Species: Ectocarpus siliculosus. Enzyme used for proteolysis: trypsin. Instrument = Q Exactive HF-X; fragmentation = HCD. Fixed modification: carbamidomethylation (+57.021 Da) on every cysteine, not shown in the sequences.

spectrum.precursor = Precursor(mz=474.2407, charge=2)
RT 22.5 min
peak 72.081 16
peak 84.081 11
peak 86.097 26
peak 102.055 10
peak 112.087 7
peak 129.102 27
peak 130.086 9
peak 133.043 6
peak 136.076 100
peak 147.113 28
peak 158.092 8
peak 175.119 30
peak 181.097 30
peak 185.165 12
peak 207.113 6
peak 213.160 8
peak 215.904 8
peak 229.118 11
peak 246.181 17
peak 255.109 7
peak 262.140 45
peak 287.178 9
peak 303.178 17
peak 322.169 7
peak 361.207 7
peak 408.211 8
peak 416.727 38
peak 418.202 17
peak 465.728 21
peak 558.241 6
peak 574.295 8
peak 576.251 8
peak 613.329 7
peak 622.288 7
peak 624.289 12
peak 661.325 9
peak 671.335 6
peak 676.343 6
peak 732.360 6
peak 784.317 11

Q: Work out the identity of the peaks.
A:
| m/z | ion |
|---|---|
| 175.119 | y1 |
| 676.343 | y5 |
| 416.727 | y6++ |
| 613.329 | b5 |
| 158.092 | y1-NH3 |
| 408.211 | y6-NH3++ |
| 255.109 | b2-NH3 |
| 465.728 | p-NH3++ |
| 72.081 | immonium V |
| 86.097 | immonium L/I |
| 102.055 | immonium E |
| 112.087 | immonium R-NH3 |
| 133.043 | immonium C(cam) |

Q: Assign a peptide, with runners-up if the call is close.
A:
#1 DRELVCR | 99%
Looks chimeric with: EHTHALASGVDAGR [z=3] - y3 303.178, y4 418.202, y6 574.295, b5 576.251, y7 661.325, y8 732.360